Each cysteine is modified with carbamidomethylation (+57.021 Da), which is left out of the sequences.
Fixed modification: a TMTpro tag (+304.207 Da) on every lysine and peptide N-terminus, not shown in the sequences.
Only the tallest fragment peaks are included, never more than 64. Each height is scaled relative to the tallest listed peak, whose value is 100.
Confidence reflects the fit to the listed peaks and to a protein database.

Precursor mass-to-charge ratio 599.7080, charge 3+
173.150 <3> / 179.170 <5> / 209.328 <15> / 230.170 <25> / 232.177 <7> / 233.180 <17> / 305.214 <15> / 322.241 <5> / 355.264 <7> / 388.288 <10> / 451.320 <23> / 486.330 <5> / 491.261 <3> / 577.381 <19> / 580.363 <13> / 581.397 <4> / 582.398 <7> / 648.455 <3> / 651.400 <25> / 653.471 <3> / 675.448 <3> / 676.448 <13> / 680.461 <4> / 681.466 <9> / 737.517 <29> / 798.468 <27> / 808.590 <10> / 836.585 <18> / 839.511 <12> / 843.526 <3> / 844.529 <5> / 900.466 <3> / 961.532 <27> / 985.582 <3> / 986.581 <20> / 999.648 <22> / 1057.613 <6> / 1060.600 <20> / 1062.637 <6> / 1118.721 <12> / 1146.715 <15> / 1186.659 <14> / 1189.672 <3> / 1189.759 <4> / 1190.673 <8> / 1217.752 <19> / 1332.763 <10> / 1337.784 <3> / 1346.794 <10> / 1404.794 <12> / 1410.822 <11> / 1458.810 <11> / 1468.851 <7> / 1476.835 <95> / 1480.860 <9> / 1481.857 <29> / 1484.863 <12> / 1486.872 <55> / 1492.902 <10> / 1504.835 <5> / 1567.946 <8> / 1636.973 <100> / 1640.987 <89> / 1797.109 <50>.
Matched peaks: precursor at 1797.109 | b1 at 737.517 | y5 at 961.532 | y4 at 798.468 | y3 at 651.400 | y1 at 451.320 | b3 at 999.648 | y6 at 1060.600 | b5 at 1217.752 | b2 at 836.585 | b4 at 1146.715 | cleaved tag at 305.214 | y2 at 580.363 | a4 at 1118.721 | b6 at 1346.794 | a2 at 808.590 | a5 at 1189.759
Call: KVYFAEK
Probability correct: 0.99
Alternative assignments: none in contention
PTMs: only the fixed ones | Chemical formula: C67[13C]21H140N12[15N]6O20 | Error: +0.2 ppm | Matched intensity: 32% | From protein: Cysteine-rich protein 2 (LOC103050163, A0A9F2R6S7) | Protein positions: 157-163 | Protein's organism: Python bivittatus | Neutral mass: 1796.102 Da | Residues whose order the peaks leave open: none

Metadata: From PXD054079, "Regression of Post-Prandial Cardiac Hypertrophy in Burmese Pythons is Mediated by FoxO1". Taxon: Python bivittatus. Sample conditions: material: heart ventricle tissue; mixed: pooled feeding timepoints (TMT multiplex). Proteins were cut into peptides with trypsin. Spectrometer: Q Exactive HF-X. The software merged each recognised isotope cluster into one peak at charge 1.